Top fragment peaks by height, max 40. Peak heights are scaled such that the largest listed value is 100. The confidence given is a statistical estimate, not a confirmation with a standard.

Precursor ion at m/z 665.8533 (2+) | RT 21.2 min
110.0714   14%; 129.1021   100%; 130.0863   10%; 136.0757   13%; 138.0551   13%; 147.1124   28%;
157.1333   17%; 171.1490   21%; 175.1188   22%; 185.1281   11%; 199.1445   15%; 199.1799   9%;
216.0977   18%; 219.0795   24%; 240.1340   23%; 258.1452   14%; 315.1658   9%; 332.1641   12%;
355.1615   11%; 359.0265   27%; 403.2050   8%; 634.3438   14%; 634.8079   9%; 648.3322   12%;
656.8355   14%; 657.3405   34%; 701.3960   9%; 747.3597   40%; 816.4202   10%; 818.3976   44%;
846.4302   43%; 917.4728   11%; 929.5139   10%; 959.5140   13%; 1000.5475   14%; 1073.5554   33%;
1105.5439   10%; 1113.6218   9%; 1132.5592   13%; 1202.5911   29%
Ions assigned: [(175.1188, "y1"), (240.1340, "b2-H2O"), (258.1452, "b2"), (355.1615, "b3-NH3"), (657.3405, "precursor-NH3++"), (747.3597, "y6"), (846.4302, "y7"), (959.5140, "y8"), (1073.5554, "y9"), (1202.5911, "y10")]
Assignment: KENLVNEEVTR 99%
Matched intensity: 33%
Bond coverage: 6 of 10
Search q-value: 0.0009
Species: Homo sapiens
Precursor neutral mass: 1329.692 Da
Cleavage: one end was not made by the enzyme
Residues whose order the peaks leave open: N6-T10

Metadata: The protein sample was treated with trypsin for digestion.